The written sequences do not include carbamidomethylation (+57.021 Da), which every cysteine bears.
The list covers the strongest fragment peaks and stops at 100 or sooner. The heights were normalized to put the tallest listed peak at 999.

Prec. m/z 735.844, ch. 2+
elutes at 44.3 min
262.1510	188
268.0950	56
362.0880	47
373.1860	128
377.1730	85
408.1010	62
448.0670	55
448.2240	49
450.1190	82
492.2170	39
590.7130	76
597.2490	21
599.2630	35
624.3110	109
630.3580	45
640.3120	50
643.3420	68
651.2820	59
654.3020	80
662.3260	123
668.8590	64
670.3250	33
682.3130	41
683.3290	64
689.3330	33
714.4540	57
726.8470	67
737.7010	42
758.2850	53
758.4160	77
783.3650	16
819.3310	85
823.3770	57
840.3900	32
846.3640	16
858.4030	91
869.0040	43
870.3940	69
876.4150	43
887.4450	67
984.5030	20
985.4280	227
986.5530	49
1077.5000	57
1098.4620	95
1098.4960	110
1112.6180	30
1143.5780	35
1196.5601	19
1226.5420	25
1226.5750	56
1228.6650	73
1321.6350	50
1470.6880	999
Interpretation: FPQLDSTSFAN(+0.98)SR, 0.99
PTMs: deamidation on N11
Theoretical neutral mass: 1469.6787 Da
Explained intensity: 52%
Cleavages seen: 10 of 12
Precursor neutral mass: 1469.673 Da
Order taken from the database: F1-P2, S12-R13
Fragment matches: y2 (262.1510), b3 (373.1860), y3 (377.1730), y4 (448.2240), b6-H2O (670.3250), y6 (682.3130), p-H2O^2 (726.8470), y7 (783.3650), b8-H2O (858.4030), y8 (870.3940), b8 (876.4150), y9 (985.4280), b10-NH3 (1077.5000), y10 (1098.4960), y11 (1226.5750), p (1470.6880)

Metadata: Proteolysis: trypsin. The instrument was Q Exactive.